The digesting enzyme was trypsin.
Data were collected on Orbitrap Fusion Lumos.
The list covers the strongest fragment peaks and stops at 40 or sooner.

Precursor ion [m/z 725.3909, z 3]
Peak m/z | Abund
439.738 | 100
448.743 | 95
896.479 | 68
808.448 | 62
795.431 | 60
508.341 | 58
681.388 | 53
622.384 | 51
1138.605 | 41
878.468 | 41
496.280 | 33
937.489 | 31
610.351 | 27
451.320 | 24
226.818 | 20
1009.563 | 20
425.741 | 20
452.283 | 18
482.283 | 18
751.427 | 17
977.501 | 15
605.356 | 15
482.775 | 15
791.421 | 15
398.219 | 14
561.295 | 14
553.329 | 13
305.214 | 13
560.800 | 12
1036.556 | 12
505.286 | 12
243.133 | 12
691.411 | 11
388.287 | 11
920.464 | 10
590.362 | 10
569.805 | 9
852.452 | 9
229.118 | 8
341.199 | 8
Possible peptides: {"(tmtpro)-FTGANTLEVEGENGK(tmtpro)": "99%"}
Modified residues: a TMTpro tag on the N-terminus and a TMTpro tag on K15; Chemical formula: C82[13C]14H154N20[15N]4O32; Theoretical neutral mass: 2173.1512 Da; Precursor mass error: -0.2 ppm; Explained intensity: 61%; Bond coverage: 14 of 14; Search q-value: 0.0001; Precursor neutral mass: 2173.151 Da; Residues the ladder does not order: none
Fragment ions: y1+ (451.320), y2+ (508.341), y3+ (622.384), y4+ (751.427), y5+ (808.448), y6+ (937.489), y7+ (1036.556), b1+ (452.283), b2+ (553.329), b3+ (610.351), b4+ (681.388), b5+ (795.431), b6+ (896.479), b7+ (1009.563), b8+ (1138.605), y3-NH3+ (605.356), y5-NH3+ (791.421), y6-NH3+ (920.464), b6-H2O+ (878.468), int(EV) (229.118), int(LE) (243.133), whole tag (305.214)